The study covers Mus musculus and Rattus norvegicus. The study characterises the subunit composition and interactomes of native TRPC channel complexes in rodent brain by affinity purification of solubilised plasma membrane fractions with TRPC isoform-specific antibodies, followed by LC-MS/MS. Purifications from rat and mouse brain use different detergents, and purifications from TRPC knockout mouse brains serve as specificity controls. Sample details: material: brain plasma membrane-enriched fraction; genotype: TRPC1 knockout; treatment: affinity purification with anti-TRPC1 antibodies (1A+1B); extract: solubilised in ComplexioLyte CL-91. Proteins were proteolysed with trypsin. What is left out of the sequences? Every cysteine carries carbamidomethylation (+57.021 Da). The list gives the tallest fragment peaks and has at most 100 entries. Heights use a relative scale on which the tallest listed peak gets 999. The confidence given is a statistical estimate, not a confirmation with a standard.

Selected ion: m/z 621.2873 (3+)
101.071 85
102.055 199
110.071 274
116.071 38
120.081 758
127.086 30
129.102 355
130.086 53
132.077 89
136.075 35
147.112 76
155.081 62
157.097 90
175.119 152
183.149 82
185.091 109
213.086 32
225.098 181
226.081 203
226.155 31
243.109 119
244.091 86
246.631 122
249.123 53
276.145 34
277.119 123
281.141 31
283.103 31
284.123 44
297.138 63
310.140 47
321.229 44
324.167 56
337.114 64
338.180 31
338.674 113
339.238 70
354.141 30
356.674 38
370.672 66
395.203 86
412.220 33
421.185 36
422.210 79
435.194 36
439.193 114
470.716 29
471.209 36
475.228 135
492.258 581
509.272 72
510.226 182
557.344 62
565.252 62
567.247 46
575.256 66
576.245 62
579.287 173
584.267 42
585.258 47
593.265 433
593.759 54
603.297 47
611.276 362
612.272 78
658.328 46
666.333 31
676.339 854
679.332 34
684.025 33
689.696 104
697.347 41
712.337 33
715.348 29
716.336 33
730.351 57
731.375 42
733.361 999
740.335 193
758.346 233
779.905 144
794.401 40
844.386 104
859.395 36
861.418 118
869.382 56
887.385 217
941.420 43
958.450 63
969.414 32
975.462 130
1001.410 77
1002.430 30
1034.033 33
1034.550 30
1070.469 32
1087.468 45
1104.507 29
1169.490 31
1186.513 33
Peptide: HSVDATFENQGPSPGYR
Confidence in the match: 99%
Other candidates: n/a
Chemical formula: C80H116N24O28
Error: +0.5 ppm
Explained intensity: 77%
Cleavages seen: 15 of 16
Precursor neutral mass: 1860.840 Da
Residues the ladder does not order: H1-S2
Fragment matches: Q immonium = 101.071, E immonium = 102.055, H immonium = 110.071, F immonium = 120.081, GP-CO internal = 127.086, Y immonium = 136.075, GP internal = 155.081, PS-CO internal = 157.097, y1 = 175.119, PS internal = 185.091, b2 = 225.098, EN-H2O internal = 226.081, NQ internal = 243.109, EN internal = 244.091, y4^2+ = 246.631, TF internal = 249.123, FE internal = 277.119, y5-H2O^2+ = 281.141, b6-H2O^2+ = 297.138, b3 = 324.167, y2 = 338.180, y6^2+ = 338.674, b7-H2O^2+ = 370.672, y3 = 395.203, b4-H2O = 421.185, y8-H2O^2+ = 422.210, b8-H2O^2+ = 435.194, b4 = 439.193, y4-NH3 = 475.228, y4 = 492.258, b5 = 510.226, b10^2+ = 565.252, y5 = 579.287, b6-H2O = 593.265, b11^2+ = 593.759, b6 = 611.276, b6 M+1 = 612.272, y6-H2O = 658.328, y6 = 676.339, y13^2+ = 712.337, y7-H2O = 715.348, y7-NH3 = 716.336, a7 = 730.351, y7 = 733.361, b7-H2O = 740.335, b7 = 758.346, a8 = 859.395, y8 = 861.418, b8-H2O = 869.382, b8 = 887.385, y9 = 975.462, y10-NH3 = 1087.468, y10 = 1104.507, b11-NH3 = 1169.490, b11 = 1186.513